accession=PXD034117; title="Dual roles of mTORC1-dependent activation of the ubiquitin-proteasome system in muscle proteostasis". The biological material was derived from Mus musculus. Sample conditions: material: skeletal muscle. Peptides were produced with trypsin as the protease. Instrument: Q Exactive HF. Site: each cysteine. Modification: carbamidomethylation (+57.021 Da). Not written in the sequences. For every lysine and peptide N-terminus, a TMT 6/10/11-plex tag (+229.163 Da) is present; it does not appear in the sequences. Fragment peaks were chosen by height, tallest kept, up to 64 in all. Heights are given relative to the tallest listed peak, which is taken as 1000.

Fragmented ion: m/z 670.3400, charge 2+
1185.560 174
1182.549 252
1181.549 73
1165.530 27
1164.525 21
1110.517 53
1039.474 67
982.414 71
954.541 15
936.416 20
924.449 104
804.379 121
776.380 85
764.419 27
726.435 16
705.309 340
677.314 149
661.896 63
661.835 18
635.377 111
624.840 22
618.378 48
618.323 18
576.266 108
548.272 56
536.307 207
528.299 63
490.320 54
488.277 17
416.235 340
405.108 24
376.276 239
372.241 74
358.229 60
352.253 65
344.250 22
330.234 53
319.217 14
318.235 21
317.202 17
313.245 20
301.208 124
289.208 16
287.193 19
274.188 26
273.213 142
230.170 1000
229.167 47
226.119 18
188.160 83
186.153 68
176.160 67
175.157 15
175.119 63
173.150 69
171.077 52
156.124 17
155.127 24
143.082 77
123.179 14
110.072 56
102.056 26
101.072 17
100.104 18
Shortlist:
#1 ADCEVCK, probability 90%
Mods: only the fixed ones; Cleavages seen: 6 of 6; Species: Mus musculus; Measured neutral mass: 1338.665 Da; Stretches of unproven order: none
Peak labels:
1185.560 174 = unassigned
1182.549 252 = unassigned
1181.549 73 = unassigned
1165.530 27 = unassigned
1164.525 21 = unassigned
1110.517 53 = unassigned
1039.474 67 = y6+
982.414 71 = unassigned
954.541 15 = unassigned
936.416 20 = unassigned
924.449 104 = y5+
804.379 121 = b5+
776.380 85 = a5+
764.419 27 = y4+
726.435 16 = unassigned
705.309 340 = b4+
677.314 149 = a4+
661.896 63 = unassigned
661.835 18 = parent-NH3++
635.377 111 = y3+
624.840 22 = unassigned
618.378 48 = unassigned
618.323 18 = unassigned
576.266 108 = b3+
548.272 56 = a3+
536.307 207 = y2+
528.299 63 = unassigned
490.320 54 = unassigned
488.277 17 = unassigned
416.235 340 = b2+
405.108 24 = internal-DCE
376.276 239 = y1+
372.241 74 = unassigned
358.229 60 = unassigned
352.253 65 = unassigned
344.250 22 = unassigned
330.234 53 = unassigned
319.217 14 = unassigned
318.235 21 = unassigned
317.202 17 = unassigned
313.245 20 = unassigned
301.208 124 = b1+
289.208 16 = unassigned
287.193 19 = unassigned
274.188 26 = unassigned
273.213 142 = a1+
230.170 1000 = tag ion
229.167 47 = unassigned
226.119 18 = unassigned
188.160 83 = unassigned
186.153 68 = unassigned
176.160 67 = unassigned
175.157 15 = unassigned
175.119 63 = unassigned
173.150 69 = unassigned
171.077 52 = unassigned
156.124 17 = unassigned
155.127 24 = unassigned
143.082 77 = unassigned
123.179 14 = unassigned
110.072 56 = unassigned
102.056 26 = imm E
101.072 17 = unassigned
100.104 18 = unassigned